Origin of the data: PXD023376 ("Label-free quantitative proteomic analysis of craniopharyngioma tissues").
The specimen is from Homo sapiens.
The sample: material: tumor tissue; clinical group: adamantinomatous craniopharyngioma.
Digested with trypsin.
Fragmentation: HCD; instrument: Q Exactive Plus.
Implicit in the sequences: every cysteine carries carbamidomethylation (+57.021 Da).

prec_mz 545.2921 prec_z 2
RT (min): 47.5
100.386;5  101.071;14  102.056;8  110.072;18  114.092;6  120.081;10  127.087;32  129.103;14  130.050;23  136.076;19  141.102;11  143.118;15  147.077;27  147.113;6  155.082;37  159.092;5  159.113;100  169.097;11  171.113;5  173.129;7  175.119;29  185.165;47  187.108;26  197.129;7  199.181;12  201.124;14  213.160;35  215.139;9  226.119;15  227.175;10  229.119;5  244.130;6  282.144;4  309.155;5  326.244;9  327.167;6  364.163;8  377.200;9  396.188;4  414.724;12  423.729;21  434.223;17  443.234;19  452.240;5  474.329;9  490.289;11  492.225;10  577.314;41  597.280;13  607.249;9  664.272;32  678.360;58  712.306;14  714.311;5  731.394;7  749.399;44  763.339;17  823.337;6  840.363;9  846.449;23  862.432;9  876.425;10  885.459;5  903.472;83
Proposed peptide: SVGPATSLMAR
Reliability: 0.99
PTMs: none; Molecular formula: C45H80N14O15S; Calculated mass: 1088.5648 Da; Share of listed intensity explained: 54%; Bond coverage: 7 of 10; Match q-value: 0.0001; From protein: Collagen alpha-1(VII) chain (COL7A1, Q02388); Position in protein: 402-412; Neutral mass: 1088.570 Da; Order not shown by the fragments: S1-V2, S7-L8, M9-A10
Assignments:
m/z 159.113: a2
m/z 903.472: y9
m/z 678.360: y6
m/z 749.399: y7
m/z 577.314: y5
m/z 155.082: int. GP
m/z 127.087: int. GP-28
m/z 175.119: y1
m/z 187.108: b2
m/z 846.449: y8
m/z 423.729: y8^2+
m/z 443.234: y9-18^2+
m/z 226.119: b3-18
m/z 201.124: int. SL
m/z 414.724: y8-18^2+
m/z 169.097: b2-18
m/z 377.200: y3
m/z 731.394: y7-18
m/z 173.129: int. SL-28
m/z 327.167: int. GPAT
m/z 244.130: b3
m/z 452.240: y9^2+
m/z 885.459: y9-18